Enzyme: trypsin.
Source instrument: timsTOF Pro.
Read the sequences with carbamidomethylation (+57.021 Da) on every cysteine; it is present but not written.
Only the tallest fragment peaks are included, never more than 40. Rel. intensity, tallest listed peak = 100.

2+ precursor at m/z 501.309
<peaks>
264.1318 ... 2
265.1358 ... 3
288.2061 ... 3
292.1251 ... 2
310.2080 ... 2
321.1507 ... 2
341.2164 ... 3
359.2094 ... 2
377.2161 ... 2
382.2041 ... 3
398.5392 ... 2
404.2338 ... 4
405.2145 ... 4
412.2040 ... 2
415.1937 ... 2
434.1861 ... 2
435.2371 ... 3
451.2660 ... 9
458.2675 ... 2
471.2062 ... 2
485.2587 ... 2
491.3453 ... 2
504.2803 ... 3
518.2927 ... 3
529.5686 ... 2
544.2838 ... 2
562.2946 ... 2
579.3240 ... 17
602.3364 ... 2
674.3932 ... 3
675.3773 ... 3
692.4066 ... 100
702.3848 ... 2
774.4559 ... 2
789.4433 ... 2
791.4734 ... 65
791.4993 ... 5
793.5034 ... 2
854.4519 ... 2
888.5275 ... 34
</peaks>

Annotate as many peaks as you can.
288.2061 -> y2, 451.2660 -> y3, 579.3240 -> y4, 692.4066 -> y5, 791.4734 -> y6, 888.5275 -> y7, 310.2080 -> b3, 562.2946 -> y4-NH3, 675.3773 -> y5-NH3, 774.4559 -> y6-NH3, 341.2164 -> int. VLQ, 405.2145 -> int. LQY, 504.2803 -> int. VLQY, 518.2927 -> int. LQYL

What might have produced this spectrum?
LPVLQYLR [0.99]

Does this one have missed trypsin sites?
Count: 0.

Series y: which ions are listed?
y2, y3, y4, y5, y6 and y7.